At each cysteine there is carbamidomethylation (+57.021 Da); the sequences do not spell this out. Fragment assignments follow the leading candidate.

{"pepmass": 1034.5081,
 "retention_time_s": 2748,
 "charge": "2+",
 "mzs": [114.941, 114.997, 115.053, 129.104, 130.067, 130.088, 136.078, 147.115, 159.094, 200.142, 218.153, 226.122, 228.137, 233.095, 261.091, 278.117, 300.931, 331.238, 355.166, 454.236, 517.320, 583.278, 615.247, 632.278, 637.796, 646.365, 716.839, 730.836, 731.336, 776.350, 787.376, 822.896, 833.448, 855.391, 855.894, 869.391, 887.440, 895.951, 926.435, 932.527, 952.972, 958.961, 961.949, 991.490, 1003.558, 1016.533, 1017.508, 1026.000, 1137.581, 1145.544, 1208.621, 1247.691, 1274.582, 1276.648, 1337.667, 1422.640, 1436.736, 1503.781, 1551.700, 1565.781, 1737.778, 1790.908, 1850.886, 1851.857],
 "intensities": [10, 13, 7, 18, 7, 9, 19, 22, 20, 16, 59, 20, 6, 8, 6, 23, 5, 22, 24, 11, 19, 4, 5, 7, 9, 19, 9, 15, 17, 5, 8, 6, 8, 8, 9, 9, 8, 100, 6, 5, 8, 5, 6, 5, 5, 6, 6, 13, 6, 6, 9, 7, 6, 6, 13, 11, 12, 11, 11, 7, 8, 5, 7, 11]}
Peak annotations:
* 147.115 = y1 +K
* 218.153 = y2 +A
* 331.238 = y3 +I
* 517.320 = y4 +W
* 646.365 = y5 +E
* 1137.581 = y9
* 1208.621 = y10 +A
* 1337.667 = y11 +E
* 1436.736 = y12 +V
* 1565.781 = y13 +E
* 1790.908 = y15 +PQ
* 895.951 = y15++
* 952.972 = y16++ +N
* 278.117 = b2 +YN
* 632.278 = b5 +PQE
* 1422.640 = b12
* 1551.700 = b13 +E
* 776.350 = b13++
* 1737.778 = b14 +W
* 869.391 = b14++
* 129.104 = y1-H2O
* 130.088 = y1-NH3
* 200.142 = y2-H2O
* 887.440 = y15-NH3++
* 261.091 = b2-NH3
* 615.247 = b5-NH3
* 1026.000 = precursor-NH3++
* 226.122 = int. PQ
* 355.166 = int. PQE
* 454.236 = int. PQEV
* 583.278 = int. PQEVE
* 136.078 = immonium Y
* 159.094 = immonium W
Matches:
#1 YNPQEVEAGRYDEWIAK - 99%
PTMs: none
Formula: C93H134N24O30
Matched intensity: 69%
Bonds covered: 12 of 16
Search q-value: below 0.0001
Source protein: Valine--tRNA ligase (valS, A0AAW8RCY7)
Residues: 11-27
Taxon: Carnobacterium divergens
Neutral mass: 2067.002 Da
Order not shown by the fragments: P3-Q4, G9-D12

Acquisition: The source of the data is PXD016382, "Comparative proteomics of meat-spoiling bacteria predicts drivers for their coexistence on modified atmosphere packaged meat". Conditions of this sample: material: bacterial cells; medium: meat simulation medium; time: exponential growth phase. Peptides were generated by digestion with trypsin. Instrument: Q Exactive HF-X; fragmentation: HCD.